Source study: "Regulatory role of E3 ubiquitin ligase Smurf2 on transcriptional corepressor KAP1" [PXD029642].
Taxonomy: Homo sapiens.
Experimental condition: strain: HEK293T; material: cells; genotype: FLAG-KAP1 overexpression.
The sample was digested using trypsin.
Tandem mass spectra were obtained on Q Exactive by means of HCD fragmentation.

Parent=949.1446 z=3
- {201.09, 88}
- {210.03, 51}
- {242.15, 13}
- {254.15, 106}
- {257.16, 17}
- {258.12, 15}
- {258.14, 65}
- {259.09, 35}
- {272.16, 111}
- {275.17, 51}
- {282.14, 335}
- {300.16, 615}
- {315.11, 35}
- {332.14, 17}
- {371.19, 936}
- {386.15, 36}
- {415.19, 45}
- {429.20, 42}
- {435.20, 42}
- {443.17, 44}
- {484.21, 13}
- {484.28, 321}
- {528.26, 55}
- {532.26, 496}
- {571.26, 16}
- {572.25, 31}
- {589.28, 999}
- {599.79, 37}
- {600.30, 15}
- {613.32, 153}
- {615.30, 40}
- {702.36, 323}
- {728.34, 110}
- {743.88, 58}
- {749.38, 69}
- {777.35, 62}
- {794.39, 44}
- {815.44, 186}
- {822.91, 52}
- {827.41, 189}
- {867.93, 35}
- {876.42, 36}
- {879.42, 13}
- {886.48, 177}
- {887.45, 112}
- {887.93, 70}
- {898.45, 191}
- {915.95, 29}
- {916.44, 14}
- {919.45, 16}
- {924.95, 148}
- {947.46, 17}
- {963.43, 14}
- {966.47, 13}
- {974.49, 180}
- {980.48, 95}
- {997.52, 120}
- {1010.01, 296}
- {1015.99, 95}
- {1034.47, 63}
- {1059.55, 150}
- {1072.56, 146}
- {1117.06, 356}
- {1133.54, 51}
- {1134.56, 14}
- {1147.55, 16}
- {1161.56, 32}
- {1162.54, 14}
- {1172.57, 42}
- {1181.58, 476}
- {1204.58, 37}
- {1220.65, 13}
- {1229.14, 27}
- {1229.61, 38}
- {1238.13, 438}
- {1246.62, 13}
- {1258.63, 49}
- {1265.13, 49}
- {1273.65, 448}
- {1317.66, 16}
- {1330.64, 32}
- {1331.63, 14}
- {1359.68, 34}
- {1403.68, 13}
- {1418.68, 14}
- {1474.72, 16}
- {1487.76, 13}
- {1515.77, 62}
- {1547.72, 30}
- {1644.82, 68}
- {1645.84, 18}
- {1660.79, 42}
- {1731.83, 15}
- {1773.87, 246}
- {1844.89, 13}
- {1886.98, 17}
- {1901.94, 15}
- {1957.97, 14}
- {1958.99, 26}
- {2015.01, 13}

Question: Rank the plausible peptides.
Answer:
- (+42.01)-ASVALEDVAVNFTREEWALLGPC(+57.02)QK [very high, 99%]

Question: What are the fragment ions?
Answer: 275.17 is y2, 435.20 is y3, 532.26 is y4, 589.28 is y5, 702.36 is y6, 815.44 is y7, 886.48 is y8, 1072.56 is y9, 1330.64 is y11, 743.88 is y12 2+, 794.39 is y13 2+, 867.93 is y14 2+, 924.95 is y15 2+, 974.49 is y16 2+, 1010.01 is y17 2+, 1059.55 is y18 2+, 1117.06 is y19 2+, 1181.58 is y20 2+, 1238.13 is y21 2+, 1273.65 is y22 2+, 201.09 is b2, 300.16 is b3, 371.19 is b4, 484.28 is b5, 613.32 is b6, 728.34 is b7, 827.41 is b8, 898.45 is b9, 997.52 is b10, 1258.63 is b12, 1359.68 is b13, 1515.77 is b14, 1644.82 is b15, 822.91 is b15 2+, 1773.87 is b16, 980.48 is b17 2+, 1015.99 is b18 2+, 257.16 is y2-H2O, 258.14 is y2-NH3, 258.12 is y4-NH3 2+, 572.25 is y5-NH3, 915.95 is y15-H2O 2+, 916.44 is y15-NH3 2+, 1172.57 is y20-H2O 2+, 1229.61 is y21-NH3 2+, 1265.13 is y22-NH3 2+, 282.14 is b3-H2O, 749.38 is b14-H2O 2+, 272.16 is a3, 259.09 is int EE, 315.11 is int GPC(+57.02), 386.15 is int PC(+57.02)Q, 429.20 is int ALED, 443.17 is int GPC(+57.02)Q

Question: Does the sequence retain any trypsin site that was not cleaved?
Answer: Missed after R14; count 1.

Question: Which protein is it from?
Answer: Zinc finger protein 799 (ZNF799, Q96GE5), residues 2 to 26; number of other genes with the same peptide: 1.

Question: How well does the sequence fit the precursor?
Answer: Theoretical m/z 949.1445; mass error +0.1 ppm.

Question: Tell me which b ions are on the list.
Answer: b2, b3, b4, b5, b6, b7, b8, b9, b10, b12, b13, b14, b15, b16, b17 and b18.